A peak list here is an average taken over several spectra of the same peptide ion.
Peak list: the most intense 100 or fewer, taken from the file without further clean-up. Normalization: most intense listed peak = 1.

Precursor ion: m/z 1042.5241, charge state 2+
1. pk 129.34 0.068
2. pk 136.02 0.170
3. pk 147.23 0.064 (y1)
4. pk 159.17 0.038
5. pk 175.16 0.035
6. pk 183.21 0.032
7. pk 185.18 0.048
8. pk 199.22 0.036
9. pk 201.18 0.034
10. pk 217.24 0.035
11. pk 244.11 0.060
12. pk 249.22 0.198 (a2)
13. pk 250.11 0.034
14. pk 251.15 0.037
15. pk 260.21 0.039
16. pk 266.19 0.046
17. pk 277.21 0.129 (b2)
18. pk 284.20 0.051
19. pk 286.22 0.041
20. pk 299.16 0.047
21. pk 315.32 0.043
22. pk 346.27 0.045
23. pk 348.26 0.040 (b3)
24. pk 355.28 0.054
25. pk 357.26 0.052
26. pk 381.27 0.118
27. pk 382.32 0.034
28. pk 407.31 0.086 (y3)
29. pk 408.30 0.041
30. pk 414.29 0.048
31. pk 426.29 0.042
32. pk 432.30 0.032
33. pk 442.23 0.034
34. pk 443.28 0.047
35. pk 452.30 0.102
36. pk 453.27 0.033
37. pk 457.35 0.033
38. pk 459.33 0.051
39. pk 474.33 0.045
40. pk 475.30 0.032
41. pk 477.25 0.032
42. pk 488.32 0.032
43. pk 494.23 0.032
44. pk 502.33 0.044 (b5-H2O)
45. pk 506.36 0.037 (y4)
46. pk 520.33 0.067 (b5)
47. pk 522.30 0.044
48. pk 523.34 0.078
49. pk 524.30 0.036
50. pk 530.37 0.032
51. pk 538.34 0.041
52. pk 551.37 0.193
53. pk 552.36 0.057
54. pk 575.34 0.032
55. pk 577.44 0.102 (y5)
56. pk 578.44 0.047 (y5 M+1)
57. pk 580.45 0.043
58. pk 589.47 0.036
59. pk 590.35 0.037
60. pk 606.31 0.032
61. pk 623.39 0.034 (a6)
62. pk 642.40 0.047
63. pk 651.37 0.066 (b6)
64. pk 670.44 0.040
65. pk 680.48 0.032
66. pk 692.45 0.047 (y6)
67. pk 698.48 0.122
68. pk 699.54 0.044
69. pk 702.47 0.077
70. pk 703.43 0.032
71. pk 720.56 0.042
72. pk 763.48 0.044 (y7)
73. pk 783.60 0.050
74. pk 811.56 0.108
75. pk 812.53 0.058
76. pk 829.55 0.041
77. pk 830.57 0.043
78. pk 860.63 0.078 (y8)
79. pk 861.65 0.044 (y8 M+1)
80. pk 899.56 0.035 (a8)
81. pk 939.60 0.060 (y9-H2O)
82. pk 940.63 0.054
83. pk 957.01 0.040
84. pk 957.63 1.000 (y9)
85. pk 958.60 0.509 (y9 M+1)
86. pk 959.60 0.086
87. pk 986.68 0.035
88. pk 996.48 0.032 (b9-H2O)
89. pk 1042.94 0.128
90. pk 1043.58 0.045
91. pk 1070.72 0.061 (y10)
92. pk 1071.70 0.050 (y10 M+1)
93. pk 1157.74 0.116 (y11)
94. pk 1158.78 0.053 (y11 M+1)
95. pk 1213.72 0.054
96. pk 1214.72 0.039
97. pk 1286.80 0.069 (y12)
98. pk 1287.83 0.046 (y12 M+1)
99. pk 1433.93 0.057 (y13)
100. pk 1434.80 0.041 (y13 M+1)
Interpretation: YIAGDMFESIPPADAVFLK [99%]
Mods: none | Molecular formula: C98H146N20O28S | Intensity explained: 47% | Cleavages seen: 15 of 18

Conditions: Taxonomy: Zea mays. Fragmentation technique: HCD. The fragment scans are low resolution (about ±0.5 m/z).